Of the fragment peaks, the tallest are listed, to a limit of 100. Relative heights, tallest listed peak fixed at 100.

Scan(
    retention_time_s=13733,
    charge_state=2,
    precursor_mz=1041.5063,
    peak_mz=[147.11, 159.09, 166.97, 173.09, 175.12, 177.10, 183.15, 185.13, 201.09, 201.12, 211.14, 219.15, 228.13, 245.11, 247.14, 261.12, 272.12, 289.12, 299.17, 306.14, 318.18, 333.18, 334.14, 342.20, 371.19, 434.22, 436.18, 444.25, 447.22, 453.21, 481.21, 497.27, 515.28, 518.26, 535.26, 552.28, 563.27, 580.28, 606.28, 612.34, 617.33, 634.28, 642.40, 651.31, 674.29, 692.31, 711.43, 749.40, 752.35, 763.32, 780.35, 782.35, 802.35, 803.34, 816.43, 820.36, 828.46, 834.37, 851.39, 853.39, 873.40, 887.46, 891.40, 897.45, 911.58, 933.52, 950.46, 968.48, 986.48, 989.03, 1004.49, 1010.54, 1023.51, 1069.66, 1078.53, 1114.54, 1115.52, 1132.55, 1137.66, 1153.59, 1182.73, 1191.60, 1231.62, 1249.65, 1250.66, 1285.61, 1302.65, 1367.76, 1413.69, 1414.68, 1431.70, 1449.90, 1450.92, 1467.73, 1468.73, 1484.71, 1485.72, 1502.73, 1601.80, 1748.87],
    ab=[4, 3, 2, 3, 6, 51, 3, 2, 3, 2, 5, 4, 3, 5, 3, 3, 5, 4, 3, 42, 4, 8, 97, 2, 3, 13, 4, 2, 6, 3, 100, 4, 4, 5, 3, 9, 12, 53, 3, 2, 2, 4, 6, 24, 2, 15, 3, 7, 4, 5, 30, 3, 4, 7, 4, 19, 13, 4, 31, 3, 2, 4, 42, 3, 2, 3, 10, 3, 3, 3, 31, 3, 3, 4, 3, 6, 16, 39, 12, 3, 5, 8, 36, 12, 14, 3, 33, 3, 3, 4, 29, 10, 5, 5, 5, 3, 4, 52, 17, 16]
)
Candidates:
  [Carbamidomethyl]-FEFVAEAVQLAQEETGEK: 75%
  another sequence or form: 25%
Precursor neutral mass: 2080.998 Da
Peak assignments:
147.11 → y1
173.09 → internal AE-CO
177.10 → a1
185.13 → internal LA
201.09 → internal AE
219.15 → internal FV-CO
228.13 → internal VQ
247.14 → internal FV
272.12 → internal AEA
299.17 → internal AVQ
306.14 → a2
318.18 → internal FVA
333.18 → y3
334.14 → b2
371.19 → internal VAEA
434.22 → y4
447.22 → internal EFVA
453.21 → a3
481.21 → b3
552.28 → a4
563.27 → y5
580.28 → b4
651.31 → b5
692.31 → y6
780.35 → b6
802.35 → y7-H2O
803.34 → y7-NH3
820.36 → y7
851.39 → b7
873.40 → y8-H2O
891.40 → y8
950.46 → b8
986.48 → y9-H2O
1004.49 → y9
1078.53 → b9
1114.54 → y10-H2O
1115.52 → y10-NH3
1132.55 → y10
1191.60 → b10
1231.62 → y11
1302.65 → y12
1413.69 → y13-H2O
1414.68 → y13-NH3
1431.70 → y13
1485.72 → y14-NH3
1502.73 → y14
1601.80 → y15
1748.87 → y16

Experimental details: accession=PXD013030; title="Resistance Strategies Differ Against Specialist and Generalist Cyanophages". Sample details: organism: Synechococcus; treatment: cyanophage infection. The enzyme used for digestion was trypsin. Recorded with HCD fragmentation (instrument: Q Exactive).